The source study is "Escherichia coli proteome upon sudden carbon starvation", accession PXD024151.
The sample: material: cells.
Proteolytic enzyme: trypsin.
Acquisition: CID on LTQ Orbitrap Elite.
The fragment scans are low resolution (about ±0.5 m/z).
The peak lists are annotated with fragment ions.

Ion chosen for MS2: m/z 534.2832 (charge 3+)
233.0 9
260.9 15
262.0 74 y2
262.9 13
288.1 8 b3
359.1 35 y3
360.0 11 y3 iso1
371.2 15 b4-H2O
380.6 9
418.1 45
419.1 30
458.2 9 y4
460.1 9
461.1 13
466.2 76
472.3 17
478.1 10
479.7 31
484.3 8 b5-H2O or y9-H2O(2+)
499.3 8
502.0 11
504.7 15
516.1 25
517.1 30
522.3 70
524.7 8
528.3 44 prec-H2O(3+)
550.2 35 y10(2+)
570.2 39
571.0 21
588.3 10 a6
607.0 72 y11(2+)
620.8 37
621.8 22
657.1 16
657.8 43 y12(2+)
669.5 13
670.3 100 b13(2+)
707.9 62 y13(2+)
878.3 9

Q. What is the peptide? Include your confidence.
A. ADTTLNNGLKDVPSR (very high, 99%)

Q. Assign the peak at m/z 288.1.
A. Assignment for m/z 288.1: b3, i.e. the first 3 residues (ADT), charge 1+.

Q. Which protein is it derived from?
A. D-xylose-binding periplasmic protein (xylF, P37387), residues 289 to 303.

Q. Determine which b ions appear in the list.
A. b3 and b13.